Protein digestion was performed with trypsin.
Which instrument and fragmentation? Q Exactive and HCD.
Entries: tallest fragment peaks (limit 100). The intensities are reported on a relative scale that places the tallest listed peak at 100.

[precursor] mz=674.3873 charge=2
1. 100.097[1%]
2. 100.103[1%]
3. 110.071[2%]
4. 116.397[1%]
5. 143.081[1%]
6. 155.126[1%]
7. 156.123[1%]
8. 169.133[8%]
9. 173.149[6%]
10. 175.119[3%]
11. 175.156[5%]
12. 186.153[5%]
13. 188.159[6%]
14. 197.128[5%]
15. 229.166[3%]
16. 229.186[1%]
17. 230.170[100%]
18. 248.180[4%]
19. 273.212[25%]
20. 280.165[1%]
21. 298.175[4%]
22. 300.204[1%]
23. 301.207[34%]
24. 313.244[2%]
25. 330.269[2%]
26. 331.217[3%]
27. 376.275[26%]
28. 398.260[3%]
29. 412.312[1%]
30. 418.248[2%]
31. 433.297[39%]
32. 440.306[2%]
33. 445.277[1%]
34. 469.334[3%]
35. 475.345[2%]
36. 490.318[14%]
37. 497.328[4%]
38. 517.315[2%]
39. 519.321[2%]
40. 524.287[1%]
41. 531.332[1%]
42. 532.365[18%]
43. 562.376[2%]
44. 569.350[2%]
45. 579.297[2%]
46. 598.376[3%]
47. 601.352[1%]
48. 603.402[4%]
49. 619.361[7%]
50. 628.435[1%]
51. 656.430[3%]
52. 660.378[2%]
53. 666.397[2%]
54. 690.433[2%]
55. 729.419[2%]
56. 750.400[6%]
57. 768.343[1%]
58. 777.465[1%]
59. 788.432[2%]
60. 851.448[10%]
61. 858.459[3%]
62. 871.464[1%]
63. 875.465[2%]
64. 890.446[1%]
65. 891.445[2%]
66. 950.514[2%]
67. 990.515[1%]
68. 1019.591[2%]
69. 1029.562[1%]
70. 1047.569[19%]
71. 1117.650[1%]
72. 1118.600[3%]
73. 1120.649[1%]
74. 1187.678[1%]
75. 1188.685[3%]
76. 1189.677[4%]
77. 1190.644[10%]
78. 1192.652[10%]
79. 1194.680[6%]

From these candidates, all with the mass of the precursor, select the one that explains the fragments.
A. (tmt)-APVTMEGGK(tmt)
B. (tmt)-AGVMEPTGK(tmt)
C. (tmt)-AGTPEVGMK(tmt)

(tmt)-APVTMEGGK(tmt), choice A. Matched b and y ions by option: 15 for A, 5 for B and 4 for C.

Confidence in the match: 0.99
Explained peaks: y1 = 376.28 | y2 = 433.30 | y3 = 490.32 | y4 = 619.36 | y5 = 750.40 | y6 = 851.45 | y7 = 950.51 | y8 = 1047.57 | y8 2+ = 524.29 | b1 = 301.21 | b2 = 398.26 | b3 = 497.33 | b4 = 598.38 | b5 = 729.42 | b6 = 858.46 | y4-H2O = 601.35 | y8-H2O = 1029.56 | a1 = 273.21 | a3 = 469.33 | int(PV-CO) = 169.13 | int(PV) = 197.13 | int(PVT-H2O) = 280.17 | int(PVT) = 298.18 | whole tag = 230.17